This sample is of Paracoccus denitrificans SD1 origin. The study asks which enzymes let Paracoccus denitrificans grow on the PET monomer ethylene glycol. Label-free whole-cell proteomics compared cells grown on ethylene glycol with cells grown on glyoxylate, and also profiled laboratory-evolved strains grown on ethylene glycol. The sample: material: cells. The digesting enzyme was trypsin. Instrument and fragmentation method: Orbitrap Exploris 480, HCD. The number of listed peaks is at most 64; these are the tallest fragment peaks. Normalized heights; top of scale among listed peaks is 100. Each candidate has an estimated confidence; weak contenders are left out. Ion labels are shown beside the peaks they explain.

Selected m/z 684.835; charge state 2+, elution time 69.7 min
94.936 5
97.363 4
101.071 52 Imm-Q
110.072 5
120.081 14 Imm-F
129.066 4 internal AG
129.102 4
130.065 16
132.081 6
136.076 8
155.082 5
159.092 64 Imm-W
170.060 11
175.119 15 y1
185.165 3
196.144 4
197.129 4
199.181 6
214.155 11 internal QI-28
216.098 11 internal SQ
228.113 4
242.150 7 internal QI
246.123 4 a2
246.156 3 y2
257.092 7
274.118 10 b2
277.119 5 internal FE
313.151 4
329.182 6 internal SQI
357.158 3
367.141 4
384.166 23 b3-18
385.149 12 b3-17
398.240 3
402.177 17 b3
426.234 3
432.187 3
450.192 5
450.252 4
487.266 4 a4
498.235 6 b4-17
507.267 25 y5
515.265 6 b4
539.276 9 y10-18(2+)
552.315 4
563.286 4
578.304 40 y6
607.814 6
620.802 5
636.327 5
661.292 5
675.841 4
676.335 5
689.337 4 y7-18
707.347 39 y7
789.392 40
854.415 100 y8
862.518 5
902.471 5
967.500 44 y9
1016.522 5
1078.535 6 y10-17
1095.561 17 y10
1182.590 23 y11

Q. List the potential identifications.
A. WSQIFEAGGFAR (confidence 99%)